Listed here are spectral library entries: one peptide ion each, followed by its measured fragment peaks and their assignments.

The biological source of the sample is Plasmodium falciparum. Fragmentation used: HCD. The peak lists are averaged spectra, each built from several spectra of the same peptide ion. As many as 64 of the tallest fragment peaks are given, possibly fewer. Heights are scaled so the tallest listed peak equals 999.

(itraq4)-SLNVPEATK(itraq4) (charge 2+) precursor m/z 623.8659
101.0714	27	?
110.0716	154	?
129.1026	70	?
130.0867	29	?
136.0761	93	?
143.1184	92	?
145.1085	263	tag ion
145.1138	33	?
147.1135	42	?
158.0927	19	?
163.1188	20	?
175.1194	83	?
186.1243	25	?
199.1083	24	int PE-CO
201.1240	21	?
204.1464	71	a1
227.1035	42	int PE
228.1352	33	int LN
228.1827	62	?
232.1417	215	b1
246.1582	33	?
259.1538	28	?
260.1380	19	?
274.1538	35	?
291.2159	510	y1
298.1409	46	int PEA
301.2003	27	?
315.1675	28	?
317.2322	39	a2
345.2265	120	b2
348.2375	27	?
362.2535	26	?
392.2642	254	y2
402.2483	35	?
404.3011	31	?
405.2592	28	?
414.2474	20	?
420.2588	33	?
431.2752	107	a3
441.2604	20	b3-H2O
445.2909	26	y3-H2O
457.2664	25	?
458.2697	30	?
459.2703	840	b3
463.3016	259	y3
513.3179	21	?
530.3445	204	a4
545.2954	32	?
558.3392	379	b4
574.3349	26	y4-H2O
592.3453	68	y4
602.3276	19	?
614.8635	35	precursor-H2O^2
615.3591	63	precursor-NH3^2
653.3774	25	?
671.3884	61	y5-H2O
687.3976	28	?
688.3986	36	?
689.3979	999	y5
788.4675	79	y6
902.5109	54	y7
1015.5952	34	y8
1085.6082	20	?
1102.6306	107	?
How sure: very high, 99%

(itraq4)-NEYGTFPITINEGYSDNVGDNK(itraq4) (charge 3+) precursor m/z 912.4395
110.0717	213	?
127.0871	71	?
129.1027	91	?
136.0762	483	immonium Y
145.1089	346	tag ion
163.1190	55	?
169.1342	83	?
175.1195	84	?
183.1499	272	int PI-CO
184.0727	65	?
185.0563	55	?
187.1448	170	int IT-CO
197.1291	84	int IT-H2O
200.1402	70	int IN-CO
201.1241	55	?
202.0832	61	int DN-CO
211.1449	145	int PI
212.0676	81	?
215.1397	154	int IT
216.0985	95	int NE-CO
226.0830	139	int NE-H2O
228.1351	137	int IN
228.1831	169	?
229.0937	94	?
230.0778	113	int DN
244.0936	273	int NE
259.1528	188	b1
291.2158	769	y1
294.1821	455	int PIT-H2O
301.1153	115	int NEG
301.2005	59	?
312.1929	202	int PIT
329.1829	65	int TIN
357.1784	59	int INE
360.2009	72	a2
388.1969	255	b2
388.2323	168	y2-NH3
404.1918	115	?
404.3004	96	?
405.2592	999	y2
419.6979	57	?
520.2867	137	y3
523.2640	73	a3
551.2599	279	b3
577.3086	644	y4
608.2828	271	b4
665.3000	132	?
676.3775	164	y5
681.3352	72	a5
691.3196	728	b5-H2O
709.3303	463	b5
773.3930	56	y6-NH3
784.3768	59	?
790.4209	195	y6
810.3932	119	?
812.3729	132	?
828.4041	183	a6
838.3885	439	b6-H2O
856.3992	684	b6
905.4473	102	y7
992.4801	220	y8
1066.5396	89	b8
1149.5737	95	b9-H2O
1212.5668	119	y10
How sure: very high, 99%

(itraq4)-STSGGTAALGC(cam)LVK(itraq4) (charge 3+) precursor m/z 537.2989
110.0716	98	?
136.0762	260	?
145.1084	147	tag ion
157.1342	45	int AL-CO
158.0930	31	?
171.1131	22	int LG
175.1195	123	?
185.1292	34	int AL
185.1652	23	?
188.1399	19	?
190.0652	22	int GC(cam)-CO
201.0338	29	?
218.0603	130	int GC(cam)
228.1838	42	?
240.1355	81	?
246.1283	81	int C(cam)L-CO
246.1948	31	?
274.1232	37	int C(cam)L
289.2131	39	?
291.2163	999	y1
295.1580	26	?
301.2003	28	?
304.1641	25	?
309.1557	119	?
318.1617	31	?
330.6766	30	?
331.1450	108	int LGC(cam)
332.2050	31	y4^2
333.1918	20	b2
344.6745	241	?
353.6798	112	?
380.1925	25	?
388.2757	59	?
389.1985	101	?
390.2855	566	y2
402.2138	22	b3-H2O
420.2235	28	b3
477.2456	34	b4
503.3702	239	y3
534.2672	76	b5
591.2855	41	?
607.3207	24	a6
617.3046	229	b6-H2O
635.3148	214	b6
662.3244	33	?
663.4028	152	y4
678.3593	26	a7
688.3422	124	b7-H2O
706.3526	380	b7
720.4234	405	y5
749.3957	23	a8
776.3880	21	?
777.3900	453	b8
833.5084	70	y6
928.5238	232	?
948.4954	39	?
1017.5221	21	?
How sure: very high, 99%

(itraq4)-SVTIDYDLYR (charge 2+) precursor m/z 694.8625
110.0713	100	?
129.1022	18	?
130.0972	36	?
136.0758	288	immonium Y
145.1088	371	tag ion
155.1175	17	?
158.0922	93	y1-NH3
163.1192	67	?
175.1188	133	y1
187.1438	43	?
204.1460	146	a1
206.0919	105	?
232.1407	250	b1
246.1937	51	?
251.1024	83	?
291.2149	662	?
303.2143	50	a2
321.1548	33	y2-NH3
331.2095	92	b2
338.1824	70	y2
348.2369	42	?
388.2315	251	?
388.2679	66	?
401.2616	37	?
404.2622	48	a3
404.2985	176	?
414.2468	519	b3-H2O
416.2276	42	?
423.7313	63	?
429.2581	34	?
432.2545	88	b3
434.2389	54	y3-NH3
451.2664	999	y3
459.2644	40	?
473.3195	68	?
480.2736	61	?
498.2782	70	?
501.3156	302	?
516.2889	59	?
519.3243	75	?
527.3309	149	b4-H2O
545.3441	70	b4
553.8102	52	?
566.2932	128	y4
651.4389	179	?
654.3575	70	?
660.3680	552	b5
672.8523	62	?
672.9292	38	?
685.8556	164	precursor-H2O^2
726.4262	72	?
727.4277	126	?
729.3563	837	y5
844.3833	321	y6
938.4581	209	b7
957.4673	187	y7
1058.5144	232	y8
1244.6163	132	?
How sure: very high, 99%

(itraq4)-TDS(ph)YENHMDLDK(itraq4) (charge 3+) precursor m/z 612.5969
110.0708	715	immonium H
127.0860	28	?
136.0750	113	immonium Y
145.1080	257	tag ion
163.1185	32	?
175.1180	26	?
193.1074	39	?
207.0867	33	?
218.0551	34	?
218.1609	62	a1
224.1130	40	int NH-CO
228.1815	94	?
235.0815	42	?
246.1558	88	b1
246.1921	44	?
252.1082	42	int NH
269.1055	34	int HM
291.2137	999	y1
301.1980	35	?
361.1829	146	b2
378.2096	34	?
388.2303	21	y2-H2O
406.2406	160	y2
430.2046	122	b3-H3PO4
451.7292	43	y6^2
455.6937	20	?
464.2059	27	?
464.6990	137	?
473.2120	65	?
478.6967	46	?
482.7185	32	?
487.2097	49	b7-H3PO4^2
491.7245	21	?
513.6882	26	?
519.3256	219	y3
522.2013	26	?
551.2570	199	?
565.2731	60	?
593.2687	95	b4-H3PO4
601.7312	24	?
610.2436	30	b9-H3PO4^2
634.3528	249	y4
722.3116	95	b5-H3PO4
765.3936	153	y5
808.3597	31	?
818.3435	22	?
836.3548	192	b6-H3PO4
854.3659	27	?
934.3324	29	b6
How sure: very high, 99%